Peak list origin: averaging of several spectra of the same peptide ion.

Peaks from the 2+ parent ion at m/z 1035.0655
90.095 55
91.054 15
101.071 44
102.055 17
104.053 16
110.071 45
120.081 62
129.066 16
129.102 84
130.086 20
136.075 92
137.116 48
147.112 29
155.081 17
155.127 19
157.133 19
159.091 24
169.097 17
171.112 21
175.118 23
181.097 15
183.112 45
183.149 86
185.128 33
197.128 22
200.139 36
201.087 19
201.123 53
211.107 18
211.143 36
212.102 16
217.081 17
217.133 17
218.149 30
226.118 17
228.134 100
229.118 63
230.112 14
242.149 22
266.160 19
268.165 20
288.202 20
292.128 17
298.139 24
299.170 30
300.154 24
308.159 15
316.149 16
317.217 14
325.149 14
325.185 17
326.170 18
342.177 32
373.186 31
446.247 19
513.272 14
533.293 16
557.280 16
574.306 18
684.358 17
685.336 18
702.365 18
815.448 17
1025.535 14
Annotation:
* 147.11 = y1 +K
* 218.15 = y2 +A
* 317.22 = y3 +V
* 533.29 = y5 +SE
* 185.13 = b2 +AL
* 299.17 = b3 +N
* 1025.54 = b9
* 513.27 = b9++
* 129.10 = y1-H2O
* 130.09 = y1-NH3
* 200.14 = y2-H2O
* 201.12 = y2-NH3
* 157.13 = a2
* 101.07 = immonium Q
* 102.06 = immonium E
Putative peptide: ALNLQDK(+43.01)QAIVAEVSEVAK (65%) / (+43.01)-ALNLQDKQAIVAEVSEVAK (25%)
The fragments leave the site open.
Protein's organism: Escherichia coli

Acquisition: The origin of the sample is Escherichia coli. Fragmented by HCD.